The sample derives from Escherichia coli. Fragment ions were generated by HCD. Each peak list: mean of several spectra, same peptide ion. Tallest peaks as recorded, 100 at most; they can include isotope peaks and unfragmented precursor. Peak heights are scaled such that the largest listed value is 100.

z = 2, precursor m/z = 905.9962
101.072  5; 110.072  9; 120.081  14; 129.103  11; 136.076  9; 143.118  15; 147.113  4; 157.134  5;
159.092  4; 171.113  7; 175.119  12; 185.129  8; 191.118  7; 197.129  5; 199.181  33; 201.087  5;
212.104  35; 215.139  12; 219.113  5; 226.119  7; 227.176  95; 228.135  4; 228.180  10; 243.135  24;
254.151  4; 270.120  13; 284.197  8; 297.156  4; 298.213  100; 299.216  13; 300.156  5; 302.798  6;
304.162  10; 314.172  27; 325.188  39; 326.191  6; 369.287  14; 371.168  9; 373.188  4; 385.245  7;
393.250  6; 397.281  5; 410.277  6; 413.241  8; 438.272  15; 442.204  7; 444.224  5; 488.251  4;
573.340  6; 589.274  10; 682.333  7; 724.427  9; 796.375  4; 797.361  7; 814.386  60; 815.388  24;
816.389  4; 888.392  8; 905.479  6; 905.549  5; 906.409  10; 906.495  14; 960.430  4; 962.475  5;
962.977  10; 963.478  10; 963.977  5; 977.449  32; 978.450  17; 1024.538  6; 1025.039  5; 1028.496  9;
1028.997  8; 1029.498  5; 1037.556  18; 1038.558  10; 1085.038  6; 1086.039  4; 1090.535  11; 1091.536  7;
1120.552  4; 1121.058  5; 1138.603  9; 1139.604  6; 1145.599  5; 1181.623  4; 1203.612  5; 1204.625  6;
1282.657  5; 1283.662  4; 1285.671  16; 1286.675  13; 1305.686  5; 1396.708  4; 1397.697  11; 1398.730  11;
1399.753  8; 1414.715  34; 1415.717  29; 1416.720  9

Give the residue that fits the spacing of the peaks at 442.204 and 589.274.
Gap: 147.070 | Match: phenylalanine (F) | Residue mass: 147.068

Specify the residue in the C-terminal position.
Asparagine, i.e. N.

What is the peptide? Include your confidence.
LLAVPNLIYPQFATHN, 99%

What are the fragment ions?
270.120	y2
371.168	y3
442.204	y4
589.274	y5
814.386	y7
977.449	y8
1090.535	y9
1203.612	y10
1414.715	y12
227.176	b2
298.213	b3
397.281	b4
796.375	y7-18
797.361	y7-17
960.430	y8-17
1396.708	y12-18
1397.697	y12-17
199.181	a2
369.287	a4
143.118	int AV-28
157.134	int LA-28
171.113	int AV
185.129	int LA
191.118	int FA-28
197.129	int VP
212.104	int PN
219.113	int FA
226.119	int PQ
228.135	int NL
284.197	int LAV
325.188	int PNL
373.188	int PQF
438.272	int PNLI
444.224	int PQFA
682.333	int PQFATH
101.072	imm. Q
110.072	imm. H
120.081	imm. F
136.076	imm. Y
228.180	b2 M+1
299.216	b3 M+1
326.191	int PNL M+1
815.388	y7 M+1
816.389	y7 M+2
978.450	y8 M+1
1091.536	y9 M+1
1204.625	y10 M+1
1415.717	y12 M+1
1416.720	y12 M+2